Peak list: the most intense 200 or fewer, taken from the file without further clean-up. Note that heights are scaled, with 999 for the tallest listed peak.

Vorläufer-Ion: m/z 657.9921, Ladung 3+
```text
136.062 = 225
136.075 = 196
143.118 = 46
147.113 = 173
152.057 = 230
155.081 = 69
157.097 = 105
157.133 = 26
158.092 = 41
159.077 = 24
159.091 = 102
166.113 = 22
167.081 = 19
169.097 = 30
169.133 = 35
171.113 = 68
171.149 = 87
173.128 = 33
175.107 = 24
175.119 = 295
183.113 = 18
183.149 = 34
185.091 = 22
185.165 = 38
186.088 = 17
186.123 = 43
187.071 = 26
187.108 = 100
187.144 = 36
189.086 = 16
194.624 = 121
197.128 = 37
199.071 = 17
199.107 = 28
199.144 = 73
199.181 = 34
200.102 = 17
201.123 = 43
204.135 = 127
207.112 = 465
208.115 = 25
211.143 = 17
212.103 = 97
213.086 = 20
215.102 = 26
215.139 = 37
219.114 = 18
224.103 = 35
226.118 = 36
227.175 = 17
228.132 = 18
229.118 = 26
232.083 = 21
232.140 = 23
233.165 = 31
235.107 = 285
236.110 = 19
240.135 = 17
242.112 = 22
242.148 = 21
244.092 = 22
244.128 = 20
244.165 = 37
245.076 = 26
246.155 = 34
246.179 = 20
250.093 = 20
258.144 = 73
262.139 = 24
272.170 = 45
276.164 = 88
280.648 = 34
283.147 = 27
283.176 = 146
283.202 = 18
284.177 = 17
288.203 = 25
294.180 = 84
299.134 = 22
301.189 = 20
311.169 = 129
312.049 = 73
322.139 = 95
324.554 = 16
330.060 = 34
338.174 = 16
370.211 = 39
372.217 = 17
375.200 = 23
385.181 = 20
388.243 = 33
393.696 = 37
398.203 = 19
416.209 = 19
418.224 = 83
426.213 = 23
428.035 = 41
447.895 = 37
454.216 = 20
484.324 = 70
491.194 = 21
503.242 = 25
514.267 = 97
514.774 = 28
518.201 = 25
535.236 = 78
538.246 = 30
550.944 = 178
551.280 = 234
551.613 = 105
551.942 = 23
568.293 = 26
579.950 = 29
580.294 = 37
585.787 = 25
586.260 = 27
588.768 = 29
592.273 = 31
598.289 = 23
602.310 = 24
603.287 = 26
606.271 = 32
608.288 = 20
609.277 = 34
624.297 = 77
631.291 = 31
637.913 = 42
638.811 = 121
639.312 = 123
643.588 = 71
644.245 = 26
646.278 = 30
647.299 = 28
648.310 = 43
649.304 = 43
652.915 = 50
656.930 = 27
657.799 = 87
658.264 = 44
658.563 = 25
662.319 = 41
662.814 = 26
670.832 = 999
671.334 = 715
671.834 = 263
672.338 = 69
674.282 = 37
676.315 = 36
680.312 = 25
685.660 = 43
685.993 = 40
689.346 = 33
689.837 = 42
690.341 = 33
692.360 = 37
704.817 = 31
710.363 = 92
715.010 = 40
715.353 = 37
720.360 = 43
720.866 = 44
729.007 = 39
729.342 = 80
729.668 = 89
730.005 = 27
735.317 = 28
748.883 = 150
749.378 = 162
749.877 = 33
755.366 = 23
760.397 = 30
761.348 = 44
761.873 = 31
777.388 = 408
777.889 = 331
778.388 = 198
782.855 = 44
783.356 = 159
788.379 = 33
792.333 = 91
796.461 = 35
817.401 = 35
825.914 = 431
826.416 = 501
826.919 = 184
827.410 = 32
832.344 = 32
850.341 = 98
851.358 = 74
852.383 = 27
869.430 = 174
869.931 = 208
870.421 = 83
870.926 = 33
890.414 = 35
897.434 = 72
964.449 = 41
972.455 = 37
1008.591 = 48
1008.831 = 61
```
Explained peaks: 175.119 = y1 +R, 166.113 = y2++ +R, 514.267 = y8++, 670.832 = y11++ +PTD, 720.360 = y12++ +V, 748.883 = y13++ +G, 777.388 = y14++ +G, 825.914 = y15++ +P, 550.944 = y15+++, 869.430 = y16++ +S, 235.107 = b2 +SF, 322.139 = b3 +S, 158.092 = y1-NH3, 662.319 = y11-NH3++, 817.401 = y15-NH3++, 890.414 = b17-H2O++, 207.112 = a2, 212.103 = internal PGG, 224.103 = internal SPG-H2O, 242.112 = internal SPG, 242.148 = internal VAA, 299.134 = internal SPGG, 311.169 = internal PGGV, 136.075 = immonium Y, 208.115 = a2 isotope, 236.110 = b2 isotope, 551.280 = y15+++ isotope, 551.613 = y15+++ 2nd isotope, 551.942 = y15+++ 3rd isotope, 671.334 = y11++ isotope, 671.834 = y11++ 2nd isotope, 672.338 = y11++ 3rd isotope, 720.866 = y12++ isotope, 777.889 = y14++ isotope, 778.388 = y14++ 2nd isotope, 826.416 = y15++ isotope, 826.919 = y15++ 2nd isotope, 869.931 = y16++ isotope
Putative peptide: SFSPGGVPTDEVAAYYRR (0.90)
Modifications: none
Elemental formula: C88H130N24O28
Theoretical neutral mass: 1970.9486 Da
Intensity explained: 49%
Cleavages seen: 9 of 17
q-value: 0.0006
Protein's organism: Caulobacter vibrioides
Measured neutral mass: 1970.954 Da

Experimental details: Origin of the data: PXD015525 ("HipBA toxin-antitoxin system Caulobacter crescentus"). Organism(s): Caulobacter vibrioides NA1000. Recorded for this sample: strain: NA1000; material: cells; genotype: wild type; time: exponential phase; medium: PYE; extract: SCX fraction, IMAC phosphopeptide enrichment. The enzyme used for digestion was trypsin. Fragmentation: HCD; instrument: Q Exactive.